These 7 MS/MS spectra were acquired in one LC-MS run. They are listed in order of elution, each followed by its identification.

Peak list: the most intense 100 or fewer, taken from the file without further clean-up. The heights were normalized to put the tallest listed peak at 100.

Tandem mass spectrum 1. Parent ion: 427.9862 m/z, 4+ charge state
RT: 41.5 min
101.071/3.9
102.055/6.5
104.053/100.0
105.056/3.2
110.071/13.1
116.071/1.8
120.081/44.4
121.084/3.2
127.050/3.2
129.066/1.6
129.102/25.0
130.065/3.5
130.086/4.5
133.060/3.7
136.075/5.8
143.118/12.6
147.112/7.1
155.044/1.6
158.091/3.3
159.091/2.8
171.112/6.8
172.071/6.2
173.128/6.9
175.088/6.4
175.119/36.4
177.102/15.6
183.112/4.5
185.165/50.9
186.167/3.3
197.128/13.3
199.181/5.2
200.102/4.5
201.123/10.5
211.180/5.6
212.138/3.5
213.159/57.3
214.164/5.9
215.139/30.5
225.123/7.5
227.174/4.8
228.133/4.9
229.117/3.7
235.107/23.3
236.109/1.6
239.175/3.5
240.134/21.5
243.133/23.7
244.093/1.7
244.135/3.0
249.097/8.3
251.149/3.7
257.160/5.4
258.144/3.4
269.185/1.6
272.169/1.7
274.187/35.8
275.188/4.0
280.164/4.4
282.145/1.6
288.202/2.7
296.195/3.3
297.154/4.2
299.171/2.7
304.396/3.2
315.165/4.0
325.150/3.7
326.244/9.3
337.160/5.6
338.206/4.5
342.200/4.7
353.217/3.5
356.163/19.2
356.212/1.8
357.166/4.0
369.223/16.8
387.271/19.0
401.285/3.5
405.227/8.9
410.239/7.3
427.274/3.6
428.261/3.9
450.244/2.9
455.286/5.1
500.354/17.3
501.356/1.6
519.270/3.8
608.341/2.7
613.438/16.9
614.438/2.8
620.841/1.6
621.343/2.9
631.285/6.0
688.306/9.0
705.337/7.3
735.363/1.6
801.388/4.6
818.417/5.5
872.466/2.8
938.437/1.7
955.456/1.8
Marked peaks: y1 = 175.119, y2 = 274.187, y3 = 405.227, y4 = 519.270, y6 = 705.337, y7 = 818.417, b2 = 213.159, b3 = 326.244, b4 = 455.286, y1-NH3 = 158.091, y2-NH3 = 257.160, y5-NH3 = 631.285, y6-NH3 = 688.306, y7-NH3 = 801.388, a2 = 185.165, int VA-CO = 143.118, int VA = 171.112, int AQ = 200.102, int EV-CO = 201.123, int LE-CO = 215.139, int LE-H2O = 225.123, int EV = 229.117, int LE = 243.133, int EN = 244.093, int HL = 251.149, int VAQ = 299.171, int AQH = 337.160, int VLE = 342.200, int AQHL = 450.244, Imm-Q = 101.071, Imm-E = 102.055, Imm-M = 104.053, Imm-H = 110.071, Imm-M isotope = 105.056, a2 isotope = 186.167, b2 isotope = 214.164, int LE isotope = 244.135, y2 isotope = 275.188
Best hit: LVLEVAQHLGENMVR with an M+1 precursor (high, 99%)
Modified residues: none | Calculated monoisotopic mass: 1706.9138 Da | Bond coverage: 9 of 14 | Residues the ladder does not order: L1-V2, V5-H8, G10-E11

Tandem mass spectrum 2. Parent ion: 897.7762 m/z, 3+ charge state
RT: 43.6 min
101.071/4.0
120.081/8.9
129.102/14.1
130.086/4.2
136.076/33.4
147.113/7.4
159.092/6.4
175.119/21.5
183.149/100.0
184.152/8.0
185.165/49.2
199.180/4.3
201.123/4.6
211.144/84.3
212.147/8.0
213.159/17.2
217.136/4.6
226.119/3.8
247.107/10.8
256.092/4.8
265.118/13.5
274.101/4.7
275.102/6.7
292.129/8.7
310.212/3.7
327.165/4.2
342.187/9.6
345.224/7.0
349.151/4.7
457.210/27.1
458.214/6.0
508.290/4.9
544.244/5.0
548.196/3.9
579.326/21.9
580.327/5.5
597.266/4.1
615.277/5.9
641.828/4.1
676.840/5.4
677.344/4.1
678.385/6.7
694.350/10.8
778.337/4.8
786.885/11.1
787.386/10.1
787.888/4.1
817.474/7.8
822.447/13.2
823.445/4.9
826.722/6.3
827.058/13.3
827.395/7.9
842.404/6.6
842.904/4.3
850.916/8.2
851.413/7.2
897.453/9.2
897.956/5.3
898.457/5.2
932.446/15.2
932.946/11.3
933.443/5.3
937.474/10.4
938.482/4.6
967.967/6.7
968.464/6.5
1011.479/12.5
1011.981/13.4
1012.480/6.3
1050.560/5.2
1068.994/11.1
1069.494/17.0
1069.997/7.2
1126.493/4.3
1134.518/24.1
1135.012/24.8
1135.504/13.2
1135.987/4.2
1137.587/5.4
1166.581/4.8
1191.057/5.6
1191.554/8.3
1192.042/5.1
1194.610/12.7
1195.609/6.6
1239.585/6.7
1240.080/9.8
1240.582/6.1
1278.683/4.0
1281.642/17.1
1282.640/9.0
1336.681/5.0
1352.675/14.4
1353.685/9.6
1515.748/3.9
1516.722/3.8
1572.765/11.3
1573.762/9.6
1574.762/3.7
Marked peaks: y1 = 175.119, y3 = 345.224, y4 = 508.290, y5 = 579.326, y6 = 694.350, y7 = 822.447, y8 = 937.474, y9 = 1050.560, y10 = 1137.587, y11 = 1194.610, y12 = 1281.642, y13 = 1352.675, y13^2 = 676.840, y14 = 1515.748, y15 = 1572.765, y15^2 = 786.885, y16^2 = 850.916, y17^2 = 932.446, y18^2 = 967.967, y19^2 = 1011.479, y20^2 = 1068.994, y21^2 = 1134.518, y22^2 = 1191.057, y23^2 = 1239.585, y23^3 = 826.722, b2 = 213.159, b3 = 310.212, y16-NH3^2 = 842.404, a2 = 185.165, int PL-CO = 183.149, int SL = 201.123, int PL = 211.144, int DSA-H2O = 256.092, int DSA = 274.101, int YQ = 292.129, int PLM = 342.187, int YQG = 349.151, int PLMD = 457.210, int PLMDS = 544.244, int PLMDSA = 615.277, Imm-Q = 101.071, Imm-Y = 136.076, int PL-CO isotope = 184.152, int PL isotope = 212.147, int PLMD isotope = 458.214, y5 isotope = 580.327, y13^2 isotope = 677.344, y15^2 isotope = 787.386, y15^2 2nd isotope = 787.888, y7 isotope = 823.445, y23^3 isotope = 827.058, y23^3 2nd isotope = 827.395, y16-NH3^2 isotope = 842.904, y16^2 isotope = 851.413, y17^2 isotope = 932.946, y17^2 2nd isotope = 933.443, y8 isotope = 938.482, y18^2 isotope = 968.464, y19^2 isotope = 1011.981, y19^2 2nd isotope = 1012.480, y20^2 isotope = 1069.494, y20^2 2nd isotope = 1069.997, y21^2 isotope = 1135.012, y21^2 2nd isotope = 1135.504, y22^2 isotope = 1191.554, y11 isotope = 1195.609, y23^2 isotope = 1240.080, y23^2 2nd isotope = 1240.582, y12 isotope = 1282.640, y13 isotope = 1353.685, y15 isotope = 1573.762, y15 2nd isotope = 1574.762
Best hit: LVPLMDSAYQGYASGSLDKDAYAVR with an M+1 precursor (high, 99%)
Modified residues: none | Calculated monoisotopic mass: 2689.3058 Da | Bond coverage: 22 of 24 | Residues the ladder does not order: L1-V2, A23-V24

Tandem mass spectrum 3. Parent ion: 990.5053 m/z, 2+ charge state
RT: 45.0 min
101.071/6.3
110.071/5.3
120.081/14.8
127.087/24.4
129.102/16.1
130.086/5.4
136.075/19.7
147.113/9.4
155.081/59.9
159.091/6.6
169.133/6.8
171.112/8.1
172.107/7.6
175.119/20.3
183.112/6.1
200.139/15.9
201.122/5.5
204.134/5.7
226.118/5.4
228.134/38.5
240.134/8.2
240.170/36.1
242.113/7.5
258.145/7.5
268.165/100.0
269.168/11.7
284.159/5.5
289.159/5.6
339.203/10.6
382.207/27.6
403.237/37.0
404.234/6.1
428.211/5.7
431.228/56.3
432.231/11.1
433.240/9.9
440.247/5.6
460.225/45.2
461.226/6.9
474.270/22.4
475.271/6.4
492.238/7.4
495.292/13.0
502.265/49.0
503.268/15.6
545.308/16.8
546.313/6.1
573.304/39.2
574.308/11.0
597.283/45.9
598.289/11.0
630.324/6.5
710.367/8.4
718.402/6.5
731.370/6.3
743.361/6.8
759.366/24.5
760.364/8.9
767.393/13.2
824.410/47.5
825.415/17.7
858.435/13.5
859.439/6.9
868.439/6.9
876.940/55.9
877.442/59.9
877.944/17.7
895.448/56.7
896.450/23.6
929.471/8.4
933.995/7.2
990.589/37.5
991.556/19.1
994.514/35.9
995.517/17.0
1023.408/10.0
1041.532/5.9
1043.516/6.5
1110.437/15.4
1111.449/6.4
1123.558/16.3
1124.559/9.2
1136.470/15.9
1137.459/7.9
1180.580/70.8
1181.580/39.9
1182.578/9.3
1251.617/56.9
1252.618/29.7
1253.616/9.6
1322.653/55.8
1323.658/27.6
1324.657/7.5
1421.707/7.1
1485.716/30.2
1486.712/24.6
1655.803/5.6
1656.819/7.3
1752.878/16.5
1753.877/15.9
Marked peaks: y1 = 175.119, y2 = 289.159, y4 = 460.225, y5 = 597.283, y6 = 710.367, y7 = 767.393, y8 = 824.410, y9 = 895.448, y10 = 994.514, y11 = 1123.558, y12 = 1180.580, y13 = 1251.617, y14 = 1322.653, y15 = 1485.716, y15^2 = 743.361, y18 = 1752.878, y18^2 = 876.940, b2 = 228.134, b4 = 382.207, b5 = 495.292, a2 = 200.139, int PG-CO = 127.087, int PG = 155.081, int GL = 171.112, int IPG = 268.165, int PGLY = 431.228, int PGLYA = 502.265, int PGLYAA = 573.304, Imm-H = 110.071, Imm-Y = 136.075, int IPG isotope = 269.168, int PGLY isotope = 432.231, y4 isotope = 461.226, int PGLYA isotope = 503.268, int PGLYAA isotope = 574.308, y5 isotope = 598.289, y8 isotope = 825.415, y18^2 isotope = 877.442, y18^2 2nd isotope = 877.944, y9 isotope = 896.450, y10 isotope = 995.517, y11 isotope = 1124.559, y12 isotope = 1181.580, y12 2nd isotope = 1182.578, y13 isotope = 1252.618, y13 2nd isotope = 1253.616, y14 isotope = 1323.658, y14 2nd isotope = 1324.657, y15 isotope = 1486.712, y18 isotope = 1753.877
Best hit: [+43.0058]-AIPGLYAAGEVAGGIHGNNR (fairly high, 85%); none of these (very low, 15%)
Modified residues: carbamylation on the N-terminus | Calculated monoisotopic mass: 1978.9973 Da | Bond coverage: 16 of 19 | Residues the ladder does not order: A1-I2, P3-G4, G17-N18

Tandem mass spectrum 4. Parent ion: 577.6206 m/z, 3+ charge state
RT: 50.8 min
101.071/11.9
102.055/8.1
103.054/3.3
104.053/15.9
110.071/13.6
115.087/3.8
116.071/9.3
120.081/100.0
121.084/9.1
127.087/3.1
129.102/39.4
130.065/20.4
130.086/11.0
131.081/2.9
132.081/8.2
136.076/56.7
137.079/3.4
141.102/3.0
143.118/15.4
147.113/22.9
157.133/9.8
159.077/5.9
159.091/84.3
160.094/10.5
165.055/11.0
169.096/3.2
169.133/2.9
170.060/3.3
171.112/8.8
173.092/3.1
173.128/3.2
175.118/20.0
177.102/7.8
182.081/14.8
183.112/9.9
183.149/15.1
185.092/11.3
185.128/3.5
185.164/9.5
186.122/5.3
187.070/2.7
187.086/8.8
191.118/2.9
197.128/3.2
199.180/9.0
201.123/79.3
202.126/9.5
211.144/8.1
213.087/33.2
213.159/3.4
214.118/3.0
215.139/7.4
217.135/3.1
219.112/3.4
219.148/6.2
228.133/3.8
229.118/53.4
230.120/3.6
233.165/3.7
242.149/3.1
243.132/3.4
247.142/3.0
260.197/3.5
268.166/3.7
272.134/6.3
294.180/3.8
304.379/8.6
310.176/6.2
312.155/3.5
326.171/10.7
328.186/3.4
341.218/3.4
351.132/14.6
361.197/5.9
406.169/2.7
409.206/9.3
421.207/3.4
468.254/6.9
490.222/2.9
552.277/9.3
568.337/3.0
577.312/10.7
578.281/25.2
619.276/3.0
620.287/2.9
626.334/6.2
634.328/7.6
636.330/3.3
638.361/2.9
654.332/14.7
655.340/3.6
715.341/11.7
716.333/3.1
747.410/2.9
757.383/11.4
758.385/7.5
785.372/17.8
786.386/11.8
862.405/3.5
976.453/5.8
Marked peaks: y1 = 147.113, y2 = 310.176, y4 = 552.277, y5 = 715.341, y6 = 862.405, y7 = 976.453, b2 = 229.118, b3 = 328.186, y1-H2O = 129.102, y1-NH3 = 130.086, y3-NH3 = 421.207, a2 = 201.123, int VPD = 312.155, int PDL = 326.171, int YNQ = 406.169, Imm-Q = 101.071, Imm-F = 120.081, Imm-Y = 136.076, Imm-F isotope = 121.084, Imm-Y isotope = 137.079, a2 isotope = 202.126, b2 isotope = 230.120
Best hit: DLVPDLTNFYNQYK with an M+1 precursor (high, 99%)
Modified residues: none | Calculated monoisotopic mass: 1728.8359 Da | Bond coverage: 8 of 13 | Residues the ladder does not order: D1-L2, P4-T7, N11-Q12

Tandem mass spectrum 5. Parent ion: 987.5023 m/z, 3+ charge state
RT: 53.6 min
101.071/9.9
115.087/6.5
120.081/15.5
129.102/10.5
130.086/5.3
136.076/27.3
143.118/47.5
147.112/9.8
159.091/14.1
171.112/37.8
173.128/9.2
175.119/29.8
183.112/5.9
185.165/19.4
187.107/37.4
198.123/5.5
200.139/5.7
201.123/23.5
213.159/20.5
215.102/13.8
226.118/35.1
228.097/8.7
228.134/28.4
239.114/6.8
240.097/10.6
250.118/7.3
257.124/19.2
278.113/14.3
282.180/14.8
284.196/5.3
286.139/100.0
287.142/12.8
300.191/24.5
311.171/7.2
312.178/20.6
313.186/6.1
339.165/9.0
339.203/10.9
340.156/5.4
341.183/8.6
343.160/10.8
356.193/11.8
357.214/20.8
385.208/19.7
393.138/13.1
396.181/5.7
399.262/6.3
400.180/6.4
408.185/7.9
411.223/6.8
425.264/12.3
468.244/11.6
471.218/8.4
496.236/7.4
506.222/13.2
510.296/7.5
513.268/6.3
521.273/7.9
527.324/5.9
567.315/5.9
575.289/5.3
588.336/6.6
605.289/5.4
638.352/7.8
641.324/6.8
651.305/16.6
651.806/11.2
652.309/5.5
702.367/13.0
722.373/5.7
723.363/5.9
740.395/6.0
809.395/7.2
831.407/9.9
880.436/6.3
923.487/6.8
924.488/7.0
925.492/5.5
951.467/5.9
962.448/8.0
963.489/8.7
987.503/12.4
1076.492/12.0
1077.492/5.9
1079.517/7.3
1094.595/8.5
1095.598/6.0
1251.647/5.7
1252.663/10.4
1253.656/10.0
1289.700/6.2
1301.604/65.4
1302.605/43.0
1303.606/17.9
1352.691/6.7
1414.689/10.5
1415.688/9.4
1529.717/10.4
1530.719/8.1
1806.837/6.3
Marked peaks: y1 = 175.119, y2 = 312.178, y3 = 425.264, y5 = 702.367, y6 = 831.407, y7 = 962.448, y8 = 1076.492, y14 = 1806.837, b2 = 171.112, b3 = 286.139, b4 = 385.208, b5 = 513.268, b6 = 641.324, b7 = 740.395, b5-NH3 = 496.236, b7-NH3 = 723.363, b9-NH3 = 923.487, a2 = 143.118, a4 = 357.214, int VSL-H2O = 282.180, int VSL = 300.191, int DVQ = 343.160, int VQQ = 356.193, int VSLV = 399.262, int DVQQ = 471.218, Imm-Q = 101.071, Imm-F = 120.081, Imm-Y = 136.076, b3 isotope = 287.142, b9-NH3 isotope = 924.488, b9-NH3 2nd isotope = 925.492, y8 isotope = 1077.492
Best hit: GIDVQQVSLVINFDLP[+15.9949]QNMENYLHR with an M+2 precursor (fairly high, 95%)
Modified residues: oxidation on P16 | Calculated monoisotopic mass: 2957.4705 Da | Bond coverage: 14 of 24 | Residues the ladder does not order: G1-I2, S8-I11, N12-Q17, N21-Y22

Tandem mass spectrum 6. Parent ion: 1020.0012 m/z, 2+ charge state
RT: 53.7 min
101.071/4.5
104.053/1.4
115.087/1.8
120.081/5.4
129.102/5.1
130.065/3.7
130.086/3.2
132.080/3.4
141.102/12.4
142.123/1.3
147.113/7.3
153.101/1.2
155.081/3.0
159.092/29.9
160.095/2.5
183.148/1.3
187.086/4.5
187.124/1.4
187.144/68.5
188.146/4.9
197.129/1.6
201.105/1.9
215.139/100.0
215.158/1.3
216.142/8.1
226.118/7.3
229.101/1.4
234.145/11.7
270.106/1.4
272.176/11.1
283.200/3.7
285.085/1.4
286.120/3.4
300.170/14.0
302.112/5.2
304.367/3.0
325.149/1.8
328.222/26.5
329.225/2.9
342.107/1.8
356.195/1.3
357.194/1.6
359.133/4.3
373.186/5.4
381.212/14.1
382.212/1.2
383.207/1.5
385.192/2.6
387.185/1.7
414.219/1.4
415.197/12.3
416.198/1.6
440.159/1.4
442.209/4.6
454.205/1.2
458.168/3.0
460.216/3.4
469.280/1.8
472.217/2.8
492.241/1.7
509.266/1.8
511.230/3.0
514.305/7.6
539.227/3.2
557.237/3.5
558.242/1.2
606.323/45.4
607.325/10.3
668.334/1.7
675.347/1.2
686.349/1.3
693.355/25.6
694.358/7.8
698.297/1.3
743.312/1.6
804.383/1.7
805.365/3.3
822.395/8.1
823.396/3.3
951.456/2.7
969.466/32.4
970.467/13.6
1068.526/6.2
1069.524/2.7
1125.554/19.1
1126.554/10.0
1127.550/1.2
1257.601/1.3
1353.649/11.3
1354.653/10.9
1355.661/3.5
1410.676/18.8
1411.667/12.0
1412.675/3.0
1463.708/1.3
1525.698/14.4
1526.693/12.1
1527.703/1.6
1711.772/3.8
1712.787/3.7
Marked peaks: y1 = 147.113, y2 = 234.145, y3 = 381.212, y4 = 509.266, y5 = 606.323, y6 = 693.355, y7 = 822.395, y8 = 969.466, y9 = 1068.526, y10 = 1125.554, y12 = 1353.649, y13 = 1410.676, y14 = 1525.698, y15 = 1711.772, b2 = 215.139, b3 = 328.222, b4 = 514.305, b6 = 686.349, y1-H2O = 129.102, y1-NH3 = 130.086, y4-NH3 = 492.241, y6-H2O = 675.347, y7-H2O = 804.383, y7-NH3 = 805.365, y8-H2O = 951.456, b2-H2O = 197.129, b6-H2O = 668.334, a2 = 187.144, int GP = 155.081, int PM-CO = 201.105, int PQ = 226.118, int PM = 229.101, int N[+0.9840]GP = 270.106, int IW-CO = 272.176, int GPM = 286.120, int IW = 300.170, int WN[+0.9840] = 302.112, int WN[+0.9840]G = 359.133, int PQF = 373.186, int PMGV = 385.192, int IWN[+0.9840] = 415.197, int SPQF = 460.216, int IWN[+0.9840]G = 472.217, Imm-Q = 101.071, Imm-M = 104.053, Imm-F = 120.081, Imm-W = 159.092, Imm-W isotope = 160.095, a2 isotope = 188.146, b2 isotope = 216.142, b3 isotope = 329.225, y3 isotope = 382.212, int IWN[+0.9840] isotope = 416.198, y5 isotope = 607.325, y6 isotope = 694.358, y7 isotope = 823.396, y8 isotope = 970.467, y9 isotope = 1069.524, y10 isotope = 1126.554, y10 2nd isotope = 1127.550, y12 isotope = 1354.653, y12 2nd isotope = 1355.661, y13 isotope = 1411.667, y13 2nd isotope = 1412.675, y14 isotope = 1526.693, y14 2nd isotope = 1527.703, y15 isotope = 1712.787
Best hit: TIIWN[+0.9840]GPMGVFESPQFSK (high, 99%)
Modified residues: deamidation on N5 | Calculated monoisotopic mass: 2037.9870 Da | Bond coverage: 15 of 17 | Residues the ladder does not order: T1-I2, P7-M8

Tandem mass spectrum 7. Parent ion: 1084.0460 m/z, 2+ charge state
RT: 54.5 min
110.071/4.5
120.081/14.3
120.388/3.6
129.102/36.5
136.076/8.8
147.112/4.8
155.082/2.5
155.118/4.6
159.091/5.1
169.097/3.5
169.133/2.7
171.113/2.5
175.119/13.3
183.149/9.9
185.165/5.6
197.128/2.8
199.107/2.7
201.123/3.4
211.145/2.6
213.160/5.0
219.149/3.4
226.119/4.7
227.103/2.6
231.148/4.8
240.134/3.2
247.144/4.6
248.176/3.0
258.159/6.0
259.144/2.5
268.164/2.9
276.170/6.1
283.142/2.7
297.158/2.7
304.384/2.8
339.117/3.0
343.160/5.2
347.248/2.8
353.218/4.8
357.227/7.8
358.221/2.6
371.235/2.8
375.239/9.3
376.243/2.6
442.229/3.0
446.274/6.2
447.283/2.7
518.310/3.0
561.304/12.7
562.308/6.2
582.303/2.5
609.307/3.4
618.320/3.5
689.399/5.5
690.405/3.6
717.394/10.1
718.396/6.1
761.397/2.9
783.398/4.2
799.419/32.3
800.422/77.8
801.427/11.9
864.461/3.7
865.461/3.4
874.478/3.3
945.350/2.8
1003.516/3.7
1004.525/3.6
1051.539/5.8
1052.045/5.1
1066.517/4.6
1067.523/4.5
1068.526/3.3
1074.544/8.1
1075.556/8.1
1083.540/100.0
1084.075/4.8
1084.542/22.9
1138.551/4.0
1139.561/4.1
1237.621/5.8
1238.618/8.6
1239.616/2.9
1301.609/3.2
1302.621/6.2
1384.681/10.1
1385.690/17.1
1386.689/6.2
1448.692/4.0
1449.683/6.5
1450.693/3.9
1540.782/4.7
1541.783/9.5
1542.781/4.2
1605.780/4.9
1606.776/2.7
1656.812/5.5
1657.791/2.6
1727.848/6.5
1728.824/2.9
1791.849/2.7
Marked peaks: y1 = 175.119, y4 = 582.303, y9 = 1138.551, y10 = 1301.609, y11 = 1448.692, b2 = 276.170, b3 = 375.239, b4 = 446.274, b5 = 561.304, b6 = 618.320, b7 = 717.394, b8 = 864.461, y4-CH4SO = 518.310, y6-CH4SO = 761.397, y7-CH4SO = 874.478, y8-CH4SO = 1003.516, y10-CH4SO = 1237.621, y11-CH4SO = 1384.681, y13-CH4SO = 1540.782, b2-H2O = 258.159, b2-NH3 = 259.144, b3-H2O = 357.227, b14-H2O^2 = 783.398, a2 = 248.176, a3 = 347.248, a7 = 689.399, prec-NH3^2 = 1074.544, int VADG = 343.160, Imm-F = 120.081, Imm-Y = 136.076, b3 isotope = 376.243, b5 isotope = 562.308, a7 isotope = 690.405, b7 isotope = 718.396, b8 isotope = 865.461, y8-CH4SO isotope = 1004.525, y9 isotope = 1139.561, y10-CH4SO isotope = 1238.618, y10-CH4SO 2nd isotope = 1239.616, y10 isotope = 1302.621, y11-CH4SO isotope = 1385.690, y11-CH4SO 2nd isotope = 1386.689, y11 isotope = 1449.683, y11 2nd isotope = 1450.693, y13-CH4SO isotope = 1541.783, y13-CH4SO 2nd isotope = 1542.781
Best hit: KFVADGVFYAELNEFLM[+15.9949]R with an M+2 precursor (high, 99%)
Modified residues: oxidation on M17 | Calculated monoisotopic mass: 2164.0663 Da | Bond coverage: 10 of 17 | Residues the ladder does not order: K1-F2, A10-E14, F15-M17

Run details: Species of origin: Prorocentrum donghaiense. Metaproteomic comparison of field-collected cells of the bloom-forming marine dinoflagellate Prorocentrum donghaiense at non-bloom, mid-bloom and late-bloom stages, asking how high biomass growth is sustained under low CO2 and inorganic nutrients. The deposited runs appear to be high-pH fractions of peptide samples. Protease for the digest: trypsin. Precursors were fragmented using HCD; instrument: Q Exactive HF.